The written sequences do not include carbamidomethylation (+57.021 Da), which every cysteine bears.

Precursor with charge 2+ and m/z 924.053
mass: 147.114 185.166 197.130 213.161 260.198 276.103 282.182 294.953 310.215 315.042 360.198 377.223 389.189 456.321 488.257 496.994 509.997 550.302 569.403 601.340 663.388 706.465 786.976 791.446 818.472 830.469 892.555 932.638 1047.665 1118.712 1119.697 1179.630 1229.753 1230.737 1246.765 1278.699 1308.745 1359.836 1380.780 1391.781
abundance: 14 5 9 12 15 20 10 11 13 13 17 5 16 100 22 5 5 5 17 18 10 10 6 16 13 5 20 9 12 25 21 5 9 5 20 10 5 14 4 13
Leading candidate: VLM[+15.9949]QLQADILHIPVIK
Conf.: almost certain, 99%
PTMs: oxidation on M3 | Chemical formula: C85H147N21O22S | Share of listed intensity explained: 69% | From protein: Glycerol kinase 2 (GK2, Q14410) | Position in protein: 433-448 | Protein's organism: Homo sapiens | Observed mass: 1846.091 Da
Assignments:
- y1, 147.114
- y2, 260.198
- y4, 456.321
- y5, 569.403
- y6, 706.465
- y8, 932.638
- y9, 1047.665
- y10, 1118.712
- y11, 1246.765
- y12, 1359.836
- b2, 213.161
- b3, 360.198
- b4, 488.257
- b5, 601.340
- b11, 1278.699
- b12, 1391.781
- a2, 185.166
- internal PV, 197.130
- internal M[+15.9949]Q, 276.103
- internal IPV, 310.215
- internal LM[+15.9949]Q, 389.189

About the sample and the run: The analysed material came from Homo sapiens. The proteins were cleaved with trypsin. The peptide ions were fragmented by HCD.